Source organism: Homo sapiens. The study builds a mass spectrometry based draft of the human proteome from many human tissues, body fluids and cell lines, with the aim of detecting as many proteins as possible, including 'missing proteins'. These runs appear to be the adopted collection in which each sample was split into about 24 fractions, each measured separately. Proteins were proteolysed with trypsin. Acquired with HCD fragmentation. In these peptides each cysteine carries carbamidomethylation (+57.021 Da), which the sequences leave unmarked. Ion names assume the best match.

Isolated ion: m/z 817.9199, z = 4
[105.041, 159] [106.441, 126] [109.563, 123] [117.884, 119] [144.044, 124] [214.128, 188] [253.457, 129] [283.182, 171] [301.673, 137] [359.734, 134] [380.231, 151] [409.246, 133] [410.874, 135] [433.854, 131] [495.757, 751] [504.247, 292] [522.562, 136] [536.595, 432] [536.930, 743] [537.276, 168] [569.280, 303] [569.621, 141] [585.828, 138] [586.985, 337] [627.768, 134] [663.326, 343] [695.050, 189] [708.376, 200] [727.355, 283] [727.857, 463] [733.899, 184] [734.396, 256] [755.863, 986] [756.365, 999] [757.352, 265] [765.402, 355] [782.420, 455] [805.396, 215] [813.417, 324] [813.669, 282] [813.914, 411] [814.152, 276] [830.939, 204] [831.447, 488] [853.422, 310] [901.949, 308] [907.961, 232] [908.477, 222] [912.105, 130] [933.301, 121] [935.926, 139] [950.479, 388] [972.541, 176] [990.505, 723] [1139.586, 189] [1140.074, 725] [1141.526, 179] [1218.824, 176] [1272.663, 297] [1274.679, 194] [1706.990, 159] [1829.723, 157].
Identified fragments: 214.128 [b2], 283.182 [a3], 495.757 [y10++], 504.247 [b15+++], 536.595 [b16+++], 536.930 [b16+++ iso1], 663.326 [b13++], 708.376 [y7], 727.355 [b14++], 727.857 [b14++ iso1], 733.899 [y15++], 734.396 [y15++ iso1], 755.863 [b15++], 756.365 [b15++ iso1], 765.402 [y8], 782.420 [y16++], 813.417 [precursor-NH3++++], 813.669 [precursor-NH3++++ iso1], 813.914 [precursor-NH3++++ iso2], 830.939 [y17++], 831.447 [y17++ iso1], 990.505 [y10], 1139.586 [b23++], 1272.663 [y13]
Leading candidate: GRPQGPPQQGGHQQGPPPPPPGKPQGPPPQGGR via the M+1 peak, 80%
Observed mass: 3267.650 Da (M+1 peak)